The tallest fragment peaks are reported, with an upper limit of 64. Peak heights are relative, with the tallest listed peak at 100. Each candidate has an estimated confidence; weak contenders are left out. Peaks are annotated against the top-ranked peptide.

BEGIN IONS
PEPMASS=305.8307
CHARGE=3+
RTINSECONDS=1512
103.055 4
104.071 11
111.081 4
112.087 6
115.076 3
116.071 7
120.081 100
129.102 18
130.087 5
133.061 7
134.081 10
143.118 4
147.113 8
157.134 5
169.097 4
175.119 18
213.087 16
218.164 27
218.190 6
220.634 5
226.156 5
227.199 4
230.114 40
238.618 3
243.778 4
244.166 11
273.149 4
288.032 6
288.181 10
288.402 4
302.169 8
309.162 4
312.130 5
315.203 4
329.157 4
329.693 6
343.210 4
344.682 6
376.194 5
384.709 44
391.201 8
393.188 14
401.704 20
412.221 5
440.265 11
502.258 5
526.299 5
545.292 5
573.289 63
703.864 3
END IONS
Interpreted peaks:
y1 +R	175.119
y3 +PA	343.210
y4 +P	440.265
y4++	220.634
y6++ +D[+57.0215]R	384.709
b3++ +FD[+57.0215]R	238.618
b4 +P	573.289
y6-NH3++	376.194
PA internal	169.097
D[+57.0215]R internal	329.157
R-NH3 immonium	112.087
F immonium	120.081
Peptide matches: {"FD[+57.0215]RPPAR": 0.25}

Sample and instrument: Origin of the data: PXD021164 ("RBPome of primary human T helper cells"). Derived from Homo sapiens. Cleavage enzyme: trypsin. Fragment spectra were generated by HCD and measured on Q Exactive HF.